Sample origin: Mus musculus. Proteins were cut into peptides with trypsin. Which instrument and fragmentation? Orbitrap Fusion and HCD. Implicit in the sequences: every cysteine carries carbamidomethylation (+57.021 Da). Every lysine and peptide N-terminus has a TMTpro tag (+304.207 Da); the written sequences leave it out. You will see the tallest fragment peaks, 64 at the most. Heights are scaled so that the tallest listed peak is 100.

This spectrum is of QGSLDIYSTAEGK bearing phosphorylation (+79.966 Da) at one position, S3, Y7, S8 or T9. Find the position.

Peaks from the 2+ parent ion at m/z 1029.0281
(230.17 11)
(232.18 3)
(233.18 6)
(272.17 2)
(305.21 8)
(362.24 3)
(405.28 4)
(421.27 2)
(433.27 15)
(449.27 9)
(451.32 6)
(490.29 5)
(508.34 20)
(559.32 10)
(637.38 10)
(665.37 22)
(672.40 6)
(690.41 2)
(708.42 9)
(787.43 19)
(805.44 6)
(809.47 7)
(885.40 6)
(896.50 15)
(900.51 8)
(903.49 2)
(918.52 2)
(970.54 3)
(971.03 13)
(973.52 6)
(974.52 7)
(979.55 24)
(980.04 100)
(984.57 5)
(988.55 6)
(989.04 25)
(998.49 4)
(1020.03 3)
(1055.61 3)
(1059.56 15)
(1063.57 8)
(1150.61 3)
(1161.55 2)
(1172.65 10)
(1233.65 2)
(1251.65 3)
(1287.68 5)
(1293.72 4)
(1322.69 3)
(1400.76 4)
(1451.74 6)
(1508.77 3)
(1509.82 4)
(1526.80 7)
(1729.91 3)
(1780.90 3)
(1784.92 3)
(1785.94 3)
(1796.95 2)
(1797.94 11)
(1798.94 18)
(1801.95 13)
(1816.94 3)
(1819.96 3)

Site: S3. Peptide: QGS[Phospho]LDIYSTAEGK. A modification at S3 accounts for b5 at 885.40, y7 at 1059.56 and y8 at 1172.65, whereas one at Y7 does not. Ion(s) y6 at 896.50, y7 at 1059.56 and y8 at 1172.65: match for S3, no match for S8. Modification at S3 explains y6 at 896.50, y7 at 1059.56 and y8 at 1172.65; modification at T9 does not.

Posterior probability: 0.99
Ions assigned:
ion	m/z
intact tag	305.21
a1	405.28
b1	433.27
y1	451.32
b2	490.29
y2	508.34
b3-H3PO4	559.32
y3	637.38
b4-H3PO4	672.40
y4-H2O	690.41
y4	708.42
b5-H3PO4	787.43
y5	809.47
b5	885.40
y6	896.50
b6-H3PO4	900.51
parent-H3PO4 2+	980.04
b6	998.49
parent-H2O 2+	1020.03
y7	1059.56
b7-H3PO4	1063.57
b8-H3PO4	1150.61
b7	1161.55
y8	1172.65
b9-H3PO4	1251.65
y9	1287.68
b10-H3PO4	1322.69
y10	1400.76
b11-H3PO4	1451.74
y12-H3PO4	1526.80